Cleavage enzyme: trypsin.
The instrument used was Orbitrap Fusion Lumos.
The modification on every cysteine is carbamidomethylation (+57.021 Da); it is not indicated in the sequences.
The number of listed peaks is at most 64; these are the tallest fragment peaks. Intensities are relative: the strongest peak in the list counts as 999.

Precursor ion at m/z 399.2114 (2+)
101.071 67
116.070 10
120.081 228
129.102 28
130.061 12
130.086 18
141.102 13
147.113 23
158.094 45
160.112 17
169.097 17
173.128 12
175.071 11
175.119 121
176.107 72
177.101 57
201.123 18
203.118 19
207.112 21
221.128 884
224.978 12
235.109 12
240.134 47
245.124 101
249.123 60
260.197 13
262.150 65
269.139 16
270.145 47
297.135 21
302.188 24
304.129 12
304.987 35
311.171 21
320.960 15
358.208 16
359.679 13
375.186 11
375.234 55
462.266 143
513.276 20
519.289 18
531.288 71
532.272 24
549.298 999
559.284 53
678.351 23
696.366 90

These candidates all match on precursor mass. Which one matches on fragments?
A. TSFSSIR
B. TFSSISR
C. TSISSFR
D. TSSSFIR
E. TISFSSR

B - TFSSISR. Matched b and y ions: 4 for A, 7 for B, 2 for C, 2 for D and 3 for E.

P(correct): 0.99
Fragment ions: 175.119 is y_1, 262.150 is y_2, 375.234 is y_3, 462.266 is y_4, 549.298 is y_5, 696.366 is y_6, 249.123 is b_2, 158.094 is y_1-NH3, 245.124 is y_2-NH3, 358.208 is y_3-NH3, 531.288 is y_5-H2O, 532.272 is y_5-NH3, 678.351 is y_6-H2O, 221.128 is a_2, 173.128 is internal-SI-CO, 175.071 is internal-SS, 201.123 is internal-SI, 207.112 is internal-FS-CO, 235.109 is internal-FS, 375.186 is internal-SSIS, 120.081 is imm. F